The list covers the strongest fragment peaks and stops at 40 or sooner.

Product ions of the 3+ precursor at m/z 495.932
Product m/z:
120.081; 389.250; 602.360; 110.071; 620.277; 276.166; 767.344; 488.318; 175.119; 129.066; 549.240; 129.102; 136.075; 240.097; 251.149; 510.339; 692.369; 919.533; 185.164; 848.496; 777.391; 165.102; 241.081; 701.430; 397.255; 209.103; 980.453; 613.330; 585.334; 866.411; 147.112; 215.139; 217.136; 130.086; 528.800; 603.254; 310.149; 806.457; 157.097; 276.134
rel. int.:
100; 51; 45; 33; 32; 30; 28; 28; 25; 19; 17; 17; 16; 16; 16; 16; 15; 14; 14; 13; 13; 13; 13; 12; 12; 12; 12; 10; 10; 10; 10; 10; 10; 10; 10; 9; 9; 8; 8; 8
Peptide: EQTAHAFVNVLTR
Certainty: 99%
Explained intensity: 70%; Protein: Fatty acid synthase (Fasn, P19096); Protein positions: 1519-1531; Measured neutral mass: 1484.774 Da; Order not fixed by the main ion series: E1-A4
Matched peaks: 175.119 (y1), 276.166 (y2), 389.250 (y3), 488.318 (y4), 602.360 (y5), 701.430 (y6), 848.496 (y7), 919.533 (y8), 528.800 (y9^2+), 585.334 (y5-NH3), 240.097 (b2-H2O), 241.081 (b2-NH3), 549.240 (b5-H2O), 620.277 (b6-H2O), 767.344 (b7-H2O), 866.411 (b8-H2O), 980.453 (b9-H2O), 209.103 (int. AH), 215.139 (int. LT), 310.149 (int. TAH), 110.071 (imm(H)), 120.081 (imm(F))

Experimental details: Species sampled: Mus musculus. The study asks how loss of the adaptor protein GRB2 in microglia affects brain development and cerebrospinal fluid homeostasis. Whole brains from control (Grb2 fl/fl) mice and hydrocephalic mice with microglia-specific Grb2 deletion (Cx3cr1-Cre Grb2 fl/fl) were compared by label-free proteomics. Sample conditions: material: whole brain; genotype: microglia-specific Grb2 knockout (Cx3cr1-Cre Grb2 fl/fl); health: hydrocephalus. The digesting enzyme was trypsin. Precursors were fragmented using HCD; instrument: Q Exactive Plus.